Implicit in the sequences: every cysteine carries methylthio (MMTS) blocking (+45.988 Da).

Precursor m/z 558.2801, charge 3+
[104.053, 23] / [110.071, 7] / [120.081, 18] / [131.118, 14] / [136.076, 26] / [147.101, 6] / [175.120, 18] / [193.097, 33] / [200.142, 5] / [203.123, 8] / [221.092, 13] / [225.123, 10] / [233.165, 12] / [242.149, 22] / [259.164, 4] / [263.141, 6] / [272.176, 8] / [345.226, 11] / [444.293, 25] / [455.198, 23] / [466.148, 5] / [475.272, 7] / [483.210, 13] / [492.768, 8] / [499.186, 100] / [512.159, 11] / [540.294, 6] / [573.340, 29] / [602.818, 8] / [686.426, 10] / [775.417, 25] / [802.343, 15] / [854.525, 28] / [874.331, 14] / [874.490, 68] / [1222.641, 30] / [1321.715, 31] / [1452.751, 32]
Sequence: GYMVGSAADLLEVGLR plus a sodium ion in place of a proton (+21.982 Da), site not determined
Match confidence: highly likely
From protein: Vitellogenin (EOD39_12989, A0A662YPP2); Observed mass: 1671.818 Da
Ion assignments:
- 104.053: immonium M
- 136.076: immonium Y
- 175.120: y1
- 193.097: a2
- 221.092: b2
- 345.226: y3
- 444.293: y4
- 573.340: y5
- 602.818: y12-H2O 2+
- 686.426: y6
- 874.331: b9
- 1222.641: y12
- 1321.715: y13
- 1452.751: y14

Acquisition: The sample was sourced from Acipenser baerii. Enzyme: trypsin. The spectra were recorded on Orbitrap Exploris 480.